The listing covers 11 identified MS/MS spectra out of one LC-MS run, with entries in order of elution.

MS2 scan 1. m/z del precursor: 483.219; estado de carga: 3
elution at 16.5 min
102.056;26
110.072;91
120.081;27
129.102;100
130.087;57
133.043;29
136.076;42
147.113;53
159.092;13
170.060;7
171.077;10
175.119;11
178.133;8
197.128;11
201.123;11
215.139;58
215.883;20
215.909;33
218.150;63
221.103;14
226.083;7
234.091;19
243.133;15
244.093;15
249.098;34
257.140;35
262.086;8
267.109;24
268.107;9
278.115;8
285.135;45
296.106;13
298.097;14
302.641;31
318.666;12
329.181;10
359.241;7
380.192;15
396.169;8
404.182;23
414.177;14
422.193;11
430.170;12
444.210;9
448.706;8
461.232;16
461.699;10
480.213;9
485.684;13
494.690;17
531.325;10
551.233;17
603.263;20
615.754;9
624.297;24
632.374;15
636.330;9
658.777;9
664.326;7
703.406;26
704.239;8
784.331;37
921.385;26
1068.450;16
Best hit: LEHFHC(+57.02)YNEAK
Certainty: 99%
Molecular formula: C64H90N18O19S | Theoretical neutral mass: 1446.6350 Da | Explained intensity: 73%
What each peak is: 102.06 -> E immonium; 110.07 -> H immonium; 120.08 -> F immonium; 129.10 -> y1-H2O; 130.09 -> y1-NH3; 133.04 -> C(cam) immonium; 136.08 -> Y immonium; 147.11 -> y1; 201.12 -> y2-NH3; 215.14 -> a2; 218.15 -> y2; 226.08 -> internal-NE-H2O; 243.13 -> b2; 244.09 -> internal-NE; 249.10 -> internal-EH-H2O; 257.14 -> internal-HF-CO; 267.11 -> internal-EH; 278.12 -> internal-YN; 285.14 -> internal-HF; 298.10 -> internal-HC(+57.02); 329.18 -> y3-H2O; 380.19 -> b3; 396.17 -> internal-EHF-H2O; 414.18 -> internal-EHF; 422.19 -> internal-HFH; 444.21 -> y4-NH3; 461.23 -> y4; 551.23 -> b8 2+; 603.26 -> y9 2+; 615.75 -> b9 2+; 624.30 -> y5; 636.33 -> a5; 658.78 -> y10-H2O 2+; 664.33 -> b5; 784.33 -> y6; 921.39 -> y7; 1068.45 -> y8

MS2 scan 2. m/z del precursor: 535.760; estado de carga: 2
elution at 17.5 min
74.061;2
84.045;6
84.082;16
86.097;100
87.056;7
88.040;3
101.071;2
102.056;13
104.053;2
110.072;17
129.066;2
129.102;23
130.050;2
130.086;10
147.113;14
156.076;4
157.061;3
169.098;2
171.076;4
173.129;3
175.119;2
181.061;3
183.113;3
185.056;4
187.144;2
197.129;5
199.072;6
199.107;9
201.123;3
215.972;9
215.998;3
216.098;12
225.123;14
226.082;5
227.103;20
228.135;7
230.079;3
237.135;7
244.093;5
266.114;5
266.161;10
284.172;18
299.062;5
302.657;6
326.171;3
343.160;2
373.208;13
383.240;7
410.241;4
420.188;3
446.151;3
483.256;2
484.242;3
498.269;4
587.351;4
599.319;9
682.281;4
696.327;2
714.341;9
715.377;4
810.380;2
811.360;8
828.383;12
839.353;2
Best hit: (+42.01)-SLNDTDVHK
Certainty: 99%
Molecular formula: C44H71N13O18 | Theoretical neutral mass: 1069.5040 Da | Explained intensity: 64%
What each peak is: 74.06 -> T immonium; 84.08 -> K-NH3 immonium; 86.10 -> L/I immonium; 87.06 -> N immonium; 88.04 -> D immonium; 102.06 -> a1; 110.07 -> H immonium; 129.10 -> y1-H2O; 130.05 -> b1; 130.09 -> y1-NH3; 147.11 -> y1; 225.12 -> b2-H2O; 228.14 -> internal-LN; 230.08 -> internal-ND; 237.14 -> internal-VH; 266.16 -> y2-H2O; 284.17 -> y2; 343.16 -> internal-LND; 383.24 -> y3; 446.15 -> internal-NDTD; 498.27 -> y4; 599.32 -> y5; 696.33 -> y6-H2O; 714.34 -> y6; 810.38 -> y7-H2O; 811.36 -> y7-NH3; 828.38 -> y7

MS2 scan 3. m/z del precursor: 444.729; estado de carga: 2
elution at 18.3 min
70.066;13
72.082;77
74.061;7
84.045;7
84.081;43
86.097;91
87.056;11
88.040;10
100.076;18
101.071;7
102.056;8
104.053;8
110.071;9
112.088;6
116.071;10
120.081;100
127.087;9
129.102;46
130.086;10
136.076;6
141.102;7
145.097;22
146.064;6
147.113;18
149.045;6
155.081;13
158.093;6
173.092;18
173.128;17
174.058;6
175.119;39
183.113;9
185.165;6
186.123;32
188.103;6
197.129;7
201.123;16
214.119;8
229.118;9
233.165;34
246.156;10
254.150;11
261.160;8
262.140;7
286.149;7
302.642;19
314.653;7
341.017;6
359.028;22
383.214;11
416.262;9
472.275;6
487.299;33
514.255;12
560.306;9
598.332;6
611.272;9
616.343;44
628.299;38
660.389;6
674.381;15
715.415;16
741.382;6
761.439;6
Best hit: FLNMHAR
Certainty: 99%
Molecular formula: C39H61N13O9S | Theoretical neutral mass: 887.4436 Da | Explained intensity: 37%
What each peak is: 86.10 -> L/I immonium; 87.06 -> N immonium; 104.05 -> M immonium; 110.07 -> H immonium; 112.09 -> R-NH3 immonium; 120.08 -> F immonium; 158.09 -> y1-NH3; 175.12 -> y1; 233.17 -> a2; 246.16 -> y2; 261.16 -> b2; 314.65 -> y5 2+; 383.21 -> y3; 514.26 -> y4; 611.27 -> y5-NH3; 628.30 -> y5; 741.38 -> y6

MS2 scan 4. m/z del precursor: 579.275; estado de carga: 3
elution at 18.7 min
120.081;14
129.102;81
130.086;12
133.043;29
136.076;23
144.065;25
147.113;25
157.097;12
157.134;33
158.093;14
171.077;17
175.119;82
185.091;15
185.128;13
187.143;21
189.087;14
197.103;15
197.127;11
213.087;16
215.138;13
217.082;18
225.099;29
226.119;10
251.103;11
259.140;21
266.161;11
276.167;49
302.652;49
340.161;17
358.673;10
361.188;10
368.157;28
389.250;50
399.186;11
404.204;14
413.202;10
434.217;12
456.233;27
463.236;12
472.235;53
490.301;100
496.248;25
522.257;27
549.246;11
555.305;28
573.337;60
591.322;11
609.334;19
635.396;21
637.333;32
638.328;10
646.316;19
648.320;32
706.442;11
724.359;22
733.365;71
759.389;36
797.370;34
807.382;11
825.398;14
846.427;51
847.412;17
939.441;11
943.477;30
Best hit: (+42.01)-TSHKIDTNC(+57.02)M(+15.99)TLTR
Certainty: 99%
Molecular formula: C69H118N22O26S2 | Theoretical neutral mass: 1734.8029 Da | Explained intensity: 48%
What each peak is: 133.04 -> C(cam) immonium; 144.07 -> b1; 158.09 -> y1-NH3; 175.12 -> y1; 213.09 -> b2-H2O; 259.14 -> y2-NH3; 276.17 -> y2; 340.16 -> a3; 368.16 -> b3; 389.25 -> y3; 399.19 -> y6 2+; 404.20 -> b7-H2O 2+; 413.20 -> b7 2+; 490.30 -> y4; 496.25 -> b4; 573.34 -> y5-CH4SO; 591.32 -> b5-H2O; 609.33 -> b5; 637.33 -> y5; 724.36 -> b6; 733.37 -> y6-CH4SO; 797.37 -> y6; 825.40 -> b7; 847.41 -> y7-CH4SO; 939.44 -> b8

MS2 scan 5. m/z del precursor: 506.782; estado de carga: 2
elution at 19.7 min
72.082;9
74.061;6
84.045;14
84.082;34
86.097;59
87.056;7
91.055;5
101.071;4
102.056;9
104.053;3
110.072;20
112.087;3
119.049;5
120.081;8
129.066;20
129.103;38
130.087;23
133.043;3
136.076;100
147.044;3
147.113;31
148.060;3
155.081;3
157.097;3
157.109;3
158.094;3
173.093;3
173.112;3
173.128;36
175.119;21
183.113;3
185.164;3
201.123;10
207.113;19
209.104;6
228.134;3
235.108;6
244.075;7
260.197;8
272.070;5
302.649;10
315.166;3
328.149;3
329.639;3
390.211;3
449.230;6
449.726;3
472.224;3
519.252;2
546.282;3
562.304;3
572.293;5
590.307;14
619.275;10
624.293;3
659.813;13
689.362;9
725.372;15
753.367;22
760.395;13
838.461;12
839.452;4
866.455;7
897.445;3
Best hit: RQFGTYLK
Certainty: 90%
Molecular formula: C47H73N13O12 | Theoretical neutral mass: 1011.5502 Da | Explained intensity: 56%
What each peak is: 74.06 -> T immonium; 84.05 -> Q-NH3 immonium; 84.08 -> K-NH3 immonium; 86.10 -> L/I immonium; 101.07 -> Q immonium; 112.09 -> R-NH3 immonium; 120.08 -> F immonium; 129.10 -> y1-H2O; 130.09 -> y1-NH3; 136.08 -> Y immonium; 147.11 -> y1; 260.20 -> y2; 472.22 -> b4-NH3; 572.29 -> b5-H2O; 590.31 -> b5; 725.37 -> a6; 753.37 -> b6; 838.46 -> a7; 866.46 -> b7

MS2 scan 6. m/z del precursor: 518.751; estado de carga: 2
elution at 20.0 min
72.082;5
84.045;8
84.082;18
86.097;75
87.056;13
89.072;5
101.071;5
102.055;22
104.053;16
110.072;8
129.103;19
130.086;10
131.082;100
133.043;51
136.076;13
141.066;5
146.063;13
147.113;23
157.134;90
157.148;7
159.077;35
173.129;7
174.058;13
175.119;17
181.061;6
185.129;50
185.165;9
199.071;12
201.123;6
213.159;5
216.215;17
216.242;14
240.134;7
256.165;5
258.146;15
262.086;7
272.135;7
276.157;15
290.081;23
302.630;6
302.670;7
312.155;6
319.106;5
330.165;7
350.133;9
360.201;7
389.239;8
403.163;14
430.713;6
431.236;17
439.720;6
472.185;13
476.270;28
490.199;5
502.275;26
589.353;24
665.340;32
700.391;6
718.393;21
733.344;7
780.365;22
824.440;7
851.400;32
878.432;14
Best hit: SAC(+57.02)ELSIEK
Certainty: 99%
Molecular formula: C42H73N11O17S | Theoretical neutral mass: 1035.4907 Da | Explained intensity: 49%
What each peak is: 84.05 -> E-H2O immonium; 84.08 -> K-NH3 immonium; 86.10 -> L/I immonium; 102.06 -> E immonium; 129.10 -> y1-H2O; 130.09 -> y1-NH3; 131.08 -> a2; 133.04 -> C(cam) immonium; 141.07 -> b2-H2O; 147.11 -> y1; 159.08 -> b2; 258.15 -> y2-H2O; 276.16 -> y2; 312.16 -> internal-ELS-H2O; 319.11 -> b3; 330.17 -> internal-ELS; 389.24 -> y3; 403.16 -> internal-C(+57.02)EL; 430.71 -> y7-H2O 2+; 439.72 -> y7 2+; 476.27 -> y4; 490.20 -> internal-C(+57.02)ELS; 589.35 -> y5; 700.39 -> y6-H2O; 718.39 -> y6; 878.43 -> y7

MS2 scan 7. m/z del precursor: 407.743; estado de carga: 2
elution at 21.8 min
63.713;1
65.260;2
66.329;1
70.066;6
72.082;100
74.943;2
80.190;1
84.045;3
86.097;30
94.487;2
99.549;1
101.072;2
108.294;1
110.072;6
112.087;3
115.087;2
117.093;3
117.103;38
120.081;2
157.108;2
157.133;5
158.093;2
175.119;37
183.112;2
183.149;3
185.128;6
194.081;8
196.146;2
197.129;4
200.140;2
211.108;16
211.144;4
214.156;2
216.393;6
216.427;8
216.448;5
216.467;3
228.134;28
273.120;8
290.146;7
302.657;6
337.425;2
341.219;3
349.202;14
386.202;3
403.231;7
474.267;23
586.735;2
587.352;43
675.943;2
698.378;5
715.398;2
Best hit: VQLAIDR
Certainty: 99%
Molecular formula: C35H63N11O11 | Theoretical neutral mass: 813.4709 Da | Explained intensity: 73%
What each peak is: 72.08 -> V immonium; 84.05 -> Q-NH3 immonium; 86.10 -> L/I immonium; 101.07 -> Q immonium; 112.09 -> R-NH3 immonium; 157.11 -> y1-H2O; 157.13 -> internal-LA-CO; 158.09 -> y1-NH3; 175.12 -> y1; 185.13 -> internal-LA; 200.14 -> a2; 211.11 -> b2-NH3; 228.13 -> b2; 273.12 -> y2-NH3; 290.15 -> y2; 341.22 -> b3; 349.20 -> y6-H2O 2+; 386.20 -> y3-NH3; 403.23 -> y3; 474.27 -> y4; 587.35 -> y5; 698.38 -> y6-NH3

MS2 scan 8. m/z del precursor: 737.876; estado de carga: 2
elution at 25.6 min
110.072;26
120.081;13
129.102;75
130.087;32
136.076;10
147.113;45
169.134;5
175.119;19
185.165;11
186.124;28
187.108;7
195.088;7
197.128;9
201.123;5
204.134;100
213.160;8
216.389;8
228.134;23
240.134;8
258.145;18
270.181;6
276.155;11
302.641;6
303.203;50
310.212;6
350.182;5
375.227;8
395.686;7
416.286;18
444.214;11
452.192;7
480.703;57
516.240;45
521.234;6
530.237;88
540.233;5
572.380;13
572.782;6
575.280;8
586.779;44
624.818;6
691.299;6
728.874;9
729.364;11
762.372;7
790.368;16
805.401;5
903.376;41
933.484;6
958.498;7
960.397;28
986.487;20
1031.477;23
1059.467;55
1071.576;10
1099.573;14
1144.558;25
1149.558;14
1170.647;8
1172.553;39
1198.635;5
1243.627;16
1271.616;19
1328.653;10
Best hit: HMRDFTDGVLVGK
Certainty: 99%
Molecular formula: C64H103N19O19S | Theoretical neutral mass: 1473.7398 Da | Explained intensity: 72%
What each peak is: 110.07 -> H immonium; 120.08 -> F immonium; 129.10 -> y1-H2O; 130.09 -> y1-NH3; 147.11 -> y1; 185.17 -> internal-VL-CO; 186.12 -> y2-H2O; 187.11 -> y2-NH3; 204.13 -> y2; 213.16 -> internal-VL; 270.18 -> internal-GVL; 303.20 -> y3; 416.29 -> y4; 452.19 -> b7 2+; 480.70 -> b8 2+; 521.23 -> b9-H2O 2+; 530.24 -> b9 2+; 540.23 -> b4; 572.38 -> y6; 586.78 -> b10 2+; 728.87 -> prec-H2O 2+; 729.36 -> prec-NH3 2+; 903.38 -> b7; 960.40 -> b8; 1031.48 -> a9; 1059.47 -> b9; 1144.56 -> a10; 1172.55 -> b10; 1243.63 -> a11; 1271.62 -> b11; 1328.65 -> b12

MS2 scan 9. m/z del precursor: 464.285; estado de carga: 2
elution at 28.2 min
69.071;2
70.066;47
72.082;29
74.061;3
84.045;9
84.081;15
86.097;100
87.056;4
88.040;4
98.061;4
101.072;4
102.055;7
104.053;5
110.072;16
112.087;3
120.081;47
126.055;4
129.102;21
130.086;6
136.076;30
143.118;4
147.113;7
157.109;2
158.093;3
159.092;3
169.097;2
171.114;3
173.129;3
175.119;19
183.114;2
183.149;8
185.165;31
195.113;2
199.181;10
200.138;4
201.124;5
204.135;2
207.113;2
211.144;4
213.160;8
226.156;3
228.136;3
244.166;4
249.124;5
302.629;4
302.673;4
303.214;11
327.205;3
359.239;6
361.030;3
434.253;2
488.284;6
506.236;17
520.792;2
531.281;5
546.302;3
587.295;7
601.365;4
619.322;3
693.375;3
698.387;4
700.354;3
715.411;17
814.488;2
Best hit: LVNLELAR
Certainty: 99%
Molecular formula: C41H74N12O12 | Theoretical neutral mass: 926.5549 Da | Explained intensity: 42%
What each peak is: 72.08 -> V immonium; 84.05 -> E-H2O immonium; 86.10 -> L/I immonium; 87.06 -> N immonium; 102.06 -> E immonium; 112.09 -> R-NH3 immonium; 157.11 -> y1-H2O; 158.09 -> y1-NH3; 175.12 -> y1; 185.17 -> a2; 213.16 -> b2; 327.21 -> b3; 359.24 -> y3; 488.28 -> y4; 601.37 -> y5; 698.39 -> y6-NH3; 715.41 -> y6; 814.49 -> y7

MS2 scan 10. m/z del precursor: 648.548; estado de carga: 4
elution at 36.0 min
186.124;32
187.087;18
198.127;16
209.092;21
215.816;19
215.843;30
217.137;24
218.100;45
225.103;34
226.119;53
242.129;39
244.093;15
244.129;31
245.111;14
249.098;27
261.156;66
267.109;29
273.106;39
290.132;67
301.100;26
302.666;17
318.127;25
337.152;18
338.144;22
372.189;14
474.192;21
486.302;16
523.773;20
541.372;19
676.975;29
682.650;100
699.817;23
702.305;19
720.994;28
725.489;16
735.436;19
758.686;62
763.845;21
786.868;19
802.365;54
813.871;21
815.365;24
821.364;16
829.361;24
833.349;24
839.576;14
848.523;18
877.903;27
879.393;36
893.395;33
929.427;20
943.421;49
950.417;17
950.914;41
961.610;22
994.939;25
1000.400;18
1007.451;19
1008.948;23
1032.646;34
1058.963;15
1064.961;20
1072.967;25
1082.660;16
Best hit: WMIDSRDDYTFDRLEQMQNK
Certainty: 90%
Molecular formula: C111H167N31O37S2 | Theoretical neutral mass: 2590.1581 Da | Explained intensity: 29%
What each peak is: 244.13 -> y2-NH3; 261.16 -> y2; 290.13 -> a2; 318.13 -> b2; 372.19 -> y3-NH3; 474.19 -> internal-DSRD; 523.77 -> y8 2+; 682.65 -> y16 3+; 720.99 -> y17 3+; 758.69 -> y18 3+; 802.37 -> y19 3+; 893.40 -> y14-NH3 2+

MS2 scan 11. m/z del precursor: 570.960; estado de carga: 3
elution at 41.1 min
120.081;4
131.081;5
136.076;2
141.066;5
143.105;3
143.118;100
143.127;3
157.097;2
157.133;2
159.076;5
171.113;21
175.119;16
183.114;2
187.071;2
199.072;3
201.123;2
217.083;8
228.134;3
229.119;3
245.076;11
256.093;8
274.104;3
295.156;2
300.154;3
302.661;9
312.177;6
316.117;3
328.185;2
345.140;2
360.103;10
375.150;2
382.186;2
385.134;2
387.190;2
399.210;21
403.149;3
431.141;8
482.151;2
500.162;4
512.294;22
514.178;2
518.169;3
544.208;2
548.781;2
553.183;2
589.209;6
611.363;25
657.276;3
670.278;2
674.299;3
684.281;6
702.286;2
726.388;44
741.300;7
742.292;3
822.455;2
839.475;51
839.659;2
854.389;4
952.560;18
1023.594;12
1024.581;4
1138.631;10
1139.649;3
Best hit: GLGTDEDAIIDVLSHR
Certainty: 99%
Molecular formula: C72H119N21O27 | Theoretical neutral mass: 1709.8584 Da | Explained intensity: 85%
What each peak is: 131.08 -> internal-GT-CO; 141.07 -> internal-GT-H2O; 143.12 -> a2; 159.08 -> internal-GT; 171.11 -> b2; 175.12 -> y1; 183.11 -> internal-LS-H2O; 187.07 -> internal-DA; 199.07 -> internal-TD-H2O; 201.12 -> internal-LS; 217.08 -> internal-TD; 228.13 -> b3; 229.12 -> internal-ID; 245.08 -> internal-DE; 256.09 -> internal-GTD-H2O; 274.10 -> internal-GTD; 300.15 -> internal-DAI; 312.18 -> y2; 316.12 -> internal-EDA; 328.19 -> internal-IDV; 360.10 -> internal-DED; 382.19 -> y3-NH3; 387.19 -> internal-LGTD; 399.21 -> y3; 403.15 -> internal-GTDE; 431.14 -> internal-DEDA; 512.29 -> y4; 611.36 -> y5; 726.39 -> y6; 741.30 -> b8-H2O; 822.46 -> y7-NH3; 839.48 -> y7; 854.39 -> b9-H2O; 952.56 -> y8; 1023.59 -> y9; 1138.63 -> y10

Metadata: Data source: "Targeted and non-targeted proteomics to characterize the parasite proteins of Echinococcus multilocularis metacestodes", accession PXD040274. Taxon: Echinococcus multilocularis. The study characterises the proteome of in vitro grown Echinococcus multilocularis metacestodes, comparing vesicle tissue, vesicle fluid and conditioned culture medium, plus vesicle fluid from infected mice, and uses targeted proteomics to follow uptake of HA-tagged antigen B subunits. Experimental condition: material: metacestode vesicle tissue; method: nanoLC C18, Q Exactive, data-dependent label-free. Proteins were subjected to digestion with trypsin. MS/MS fragmentation: HCD.